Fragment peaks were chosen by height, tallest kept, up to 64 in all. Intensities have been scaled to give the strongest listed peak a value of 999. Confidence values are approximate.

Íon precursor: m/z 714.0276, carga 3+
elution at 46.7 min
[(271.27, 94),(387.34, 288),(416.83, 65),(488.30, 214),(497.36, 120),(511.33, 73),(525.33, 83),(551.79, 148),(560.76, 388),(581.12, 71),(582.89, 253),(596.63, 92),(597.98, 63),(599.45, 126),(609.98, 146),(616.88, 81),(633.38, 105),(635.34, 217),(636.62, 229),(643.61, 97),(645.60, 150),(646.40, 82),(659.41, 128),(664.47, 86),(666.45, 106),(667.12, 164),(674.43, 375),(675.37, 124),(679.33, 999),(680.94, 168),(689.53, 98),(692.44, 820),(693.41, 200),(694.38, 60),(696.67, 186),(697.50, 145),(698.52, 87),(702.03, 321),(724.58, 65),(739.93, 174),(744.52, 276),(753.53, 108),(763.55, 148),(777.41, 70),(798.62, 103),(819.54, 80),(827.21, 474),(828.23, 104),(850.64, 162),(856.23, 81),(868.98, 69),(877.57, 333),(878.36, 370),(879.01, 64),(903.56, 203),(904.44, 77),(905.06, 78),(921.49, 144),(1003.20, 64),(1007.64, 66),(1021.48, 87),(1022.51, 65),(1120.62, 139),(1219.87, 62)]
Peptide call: LVDEHGADALVVASAGFTPDR - 99%
Modified residues: none | Calculated monoisotopic mass: 2139.0596 Da | Bond coverage: 10 of 20 | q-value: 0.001 | Protein: Leucine-binding protein domain-containing protein (ACA1_279470, L8H749) | Residues: 435-455 | Species: Acanthamoeba castellanii | Neutral mass: 2139.061 Da | Residues whose order the peaks leave open: L1-A9, P19-R21
Peak labels: {"y6": 692.44, "b17^2": 827.21, "y11^2 or b11^2": 560.76, "y6-H2O": 674.43, "b18^2": 877.57, "y3": 387.34, "b16-H2O^2": 744.52, "y5": 635.34, "y4": 488.30, "y9-H2O": 903.56, "y6 13C": 693.41, "y8": 850.64, "y7": 763.55, "y9": 921.49, "b11": 1120.62, "y6-H2O 13C": 675.37, "b16^2": 753.53, "b6-H2O": 633.38, "b14^2": 689.53, "y19^3 or y13-H2O^2": 643.61, "b10": 1021.48, "y12^2": 616.88, "b8-H2O": 819.54, "b10 13C": 1022.51, "b12": 1219.87}

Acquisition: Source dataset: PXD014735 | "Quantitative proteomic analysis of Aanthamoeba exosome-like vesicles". The sample was taken from Acanthamoeba castellanii. Sample details: strain: ATCC 30010; material: extracellular vesicles from culture supernatant; medium: PYG medium (proteose peptone yeast extract glucose); extract: exosome-like vesicle protein, trypsin digest, desalted. Protease for the digest: trypsin. The spectra come from LTQ Orbitrap, and fragmentation was by CID. Fragments were measured at unit resolution, so match them within 0.5 m/z.